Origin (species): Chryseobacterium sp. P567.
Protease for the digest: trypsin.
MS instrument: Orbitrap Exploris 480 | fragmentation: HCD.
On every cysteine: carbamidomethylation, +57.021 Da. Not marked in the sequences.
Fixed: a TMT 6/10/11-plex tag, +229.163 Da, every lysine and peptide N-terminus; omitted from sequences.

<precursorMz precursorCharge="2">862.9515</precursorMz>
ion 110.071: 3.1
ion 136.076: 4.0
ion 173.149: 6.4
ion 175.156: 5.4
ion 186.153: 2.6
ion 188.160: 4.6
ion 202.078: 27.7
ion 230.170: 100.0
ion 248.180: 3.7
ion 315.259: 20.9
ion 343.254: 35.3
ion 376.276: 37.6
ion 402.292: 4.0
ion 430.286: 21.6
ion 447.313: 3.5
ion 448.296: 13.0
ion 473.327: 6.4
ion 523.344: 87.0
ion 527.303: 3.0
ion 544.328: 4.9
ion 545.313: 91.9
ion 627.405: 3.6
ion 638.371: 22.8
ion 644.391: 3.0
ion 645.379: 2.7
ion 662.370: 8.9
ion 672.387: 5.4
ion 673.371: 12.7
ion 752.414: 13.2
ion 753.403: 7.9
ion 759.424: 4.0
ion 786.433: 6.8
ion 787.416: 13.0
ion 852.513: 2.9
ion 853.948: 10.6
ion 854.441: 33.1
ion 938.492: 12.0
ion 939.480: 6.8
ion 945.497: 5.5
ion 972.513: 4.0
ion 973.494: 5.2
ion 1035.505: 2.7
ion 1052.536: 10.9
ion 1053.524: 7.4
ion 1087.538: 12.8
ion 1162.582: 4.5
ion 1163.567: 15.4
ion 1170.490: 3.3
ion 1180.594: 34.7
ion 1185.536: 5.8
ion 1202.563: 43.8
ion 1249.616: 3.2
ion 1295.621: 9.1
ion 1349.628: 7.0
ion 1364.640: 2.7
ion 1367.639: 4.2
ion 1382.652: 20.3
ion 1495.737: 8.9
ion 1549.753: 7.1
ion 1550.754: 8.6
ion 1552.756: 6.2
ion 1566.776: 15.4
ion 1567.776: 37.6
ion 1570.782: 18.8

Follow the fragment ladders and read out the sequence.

Precursor at m/z 862.9515 and 2+, hence neutral mass 1723.888 Da.

y ladder, starting at 19.018 for water plus a proton, read from the C-terminus:
y1 376.276: +357.258 = K(+229.16)
y2 523.344: +147.068 = F
y3 638.371: +115.027 = D
y4 752.414: +114.043 = N
y5 938.492: +186.078 = W
y6 1052.536: +114.044 = N
y7 1180.594: +128.058 = Q
y8 1295.621: +115.027 = possibly D
y9 1382.652: +87.031 = S
MH+ minus the last y ion: 342.24 = L/I with the terminal +229.16

The b series goes from the N-terminus, and its starting value is a proton (1.007):
b1 343.254: +342.247 = L/I with the terminal +229.16
b2 430.286: +87.032 = S
b3 545.313: +115.027 = possibly D
b4 673.371: +128.058 = Q
b5 787.416: +114.045 = N
b6 973.494: +186.078 = W
b7 1087.538: +114.044 = N
b8 1202.563: +115.025 = D
b9 1349.628: +147.065 = F
The last b ion falls 357.26 short of MH+ minus water, which corresponds to K(+229.16)

What the steps support is LS(115.027 Da)QNWNDFK; they leave the rest open. L = Leu or Ile.

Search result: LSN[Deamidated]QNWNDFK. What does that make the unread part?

115.027 Da is N[Deamidated], whose residues add up to 115.027.
Peptide mass: 1723.894 Da (calculated).

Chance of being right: 0.99
Fragment annotation:
ion	m/z
intact tag	230.170
b3	545.313
y2	523.344
b8	1202.563
y1	376.276
b1	343.254
y7	1180.594
prec-NH3²⁺	854.441
y3	638.371
b2	430.286
a1	315.259
y9	1382.652
y7-NH3	1163.567
y4	752.414
b5	787.416
b7	1087.538
b4	673.371
y5	938.492
y6	1052.536
prec-H2O²⁺	853.948
y8	1295.621
b9	1349.628
b8-NH3	1185.536
a6	945.497
b6	973.494
y7-H2O	1162.582
a5	759.424
a2	402.292
b3-H2O	527.303
y6-NH3	1035.505
a4	645.379
y9-H2O	1364.640